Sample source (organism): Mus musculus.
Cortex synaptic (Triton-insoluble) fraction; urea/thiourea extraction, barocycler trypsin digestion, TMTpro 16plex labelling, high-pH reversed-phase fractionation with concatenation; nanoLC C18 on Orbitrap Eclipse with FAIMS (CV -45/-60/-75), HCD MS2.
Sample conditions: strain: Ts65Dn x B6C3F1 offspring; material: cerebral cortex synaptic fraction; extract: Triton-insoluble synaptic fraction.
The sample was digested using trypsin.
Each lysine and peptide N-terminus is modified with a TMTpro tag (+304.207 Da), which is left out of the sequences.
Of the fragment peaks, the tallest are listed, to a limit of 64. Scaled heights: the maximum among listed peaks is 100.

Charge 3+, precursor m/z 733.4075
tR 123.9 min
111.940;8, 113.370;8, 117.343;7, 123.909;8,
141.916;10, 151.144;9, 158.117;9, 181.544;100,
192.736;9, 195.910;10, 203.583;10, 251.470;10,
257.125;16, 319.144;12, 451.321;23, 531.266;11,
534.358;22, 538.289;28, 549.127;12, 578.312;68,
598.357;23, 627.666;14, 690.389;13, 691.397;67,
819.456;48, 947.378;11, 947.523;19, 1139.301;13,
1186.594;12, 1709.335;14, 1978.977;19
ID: DSAIQQQVANLQM[Oxidation]K (prob. 90%)
Modifications: oxidation on M13; Theoretical neutral mass: 2197.2022 Da; Mass error: -0.7 ppm; Share of listed intensity explained: 47%; Backbone bonds with an ion: 6 of 13; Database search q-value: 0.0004; Precursor neutral mass: 2197.201 Da; Residues the ladder does not order: D1-A3, Q7-Q12
Peaks accounted for:
  451.321 y1
  598.357 y2
  690.389 y9++
  578.312 b3
  691.397 b4
  819.456 b5
  947.523 b6
  534.358 y2-CH4SO
  257.125 int(QQ)